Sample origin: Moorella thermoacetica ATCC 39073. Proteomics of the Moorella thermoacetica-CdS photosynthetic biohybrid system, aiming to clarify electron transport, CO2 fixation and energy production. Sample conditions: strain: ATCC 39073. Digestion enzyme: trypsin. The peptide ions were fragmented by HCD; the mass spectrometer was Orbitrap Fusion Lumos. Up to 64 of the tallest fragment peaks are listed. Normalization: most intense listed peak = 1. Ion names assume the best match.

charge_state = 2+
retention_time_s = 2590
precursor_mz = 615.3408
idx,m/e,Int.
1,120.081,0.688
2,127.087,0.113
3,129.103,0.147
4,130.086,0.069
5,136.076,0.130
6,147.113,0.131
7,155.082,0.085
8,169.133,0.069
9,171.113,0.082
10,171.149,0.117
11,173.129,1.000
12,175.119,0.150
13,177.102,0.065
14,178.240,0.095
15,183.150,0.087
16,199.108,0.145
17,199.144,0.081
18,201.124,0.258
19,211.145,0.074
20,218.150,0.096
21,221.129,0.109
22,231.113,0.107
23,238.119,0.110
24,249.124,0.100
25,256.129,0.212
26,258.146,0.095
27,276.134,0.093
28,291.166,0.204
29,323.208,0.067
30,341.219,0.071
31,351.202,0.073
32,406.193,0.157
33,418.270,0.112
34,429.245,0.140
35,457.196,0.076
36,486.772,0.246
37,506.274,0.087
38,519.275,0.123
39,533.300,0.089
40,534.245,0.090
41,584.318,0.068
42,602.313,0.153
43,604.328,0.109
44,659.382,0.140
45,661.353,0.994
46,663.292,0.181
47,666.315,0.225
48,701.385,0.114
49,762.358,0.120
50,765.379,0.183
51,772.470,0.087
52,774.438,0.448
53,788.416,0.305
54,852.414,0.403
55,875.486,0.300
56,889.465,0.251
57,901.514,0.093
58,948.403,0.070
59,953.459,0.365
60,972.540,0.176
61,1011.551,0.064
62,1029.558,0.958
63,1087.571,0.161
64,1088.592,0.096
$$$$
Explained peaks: y1 = 147.113, y2 = 218.150, y4 = 418.270, y5 = 533.300, y6 = 604.328, y7 = 661.353, y8 = 774.438, y9 = 875.486, y10 = 972.540, y10(2+) = 486.772, y11 = 1029.558, b2 = 201.124, b3 = 258.146, y1-H2O = 129.103, y1-NH3 = 130.086, y9-H2O(2+) = 429.245, y11-H2O = 1011.551, y11-H2O(2+) = 506.274, a2 = 173.129, int(GP-CO) = 127.087, int(GP) = 155.082, int(LG) = 171.113, int(PT) = 199.108, int(GPT-H2O) = 238.119, int(GPT) = 256.129
Match: TVGPTLGADSLAK
Confidence: confident
Modified residues: none | Calculated monoisotopic mass: 1228.6663 Da | Mass error: +0.6 ppm | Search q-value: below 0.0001
Probably co-isolated: AGFTSVM[+15.9949]IDGSK (2+, m/z 614.80): b3 = 276.134, y3 = 291.166, y4 = 406.193, y5 = 519.275, y6 = 666.315, y7 = 765.379, y8 = 852.414, y9 = 953.459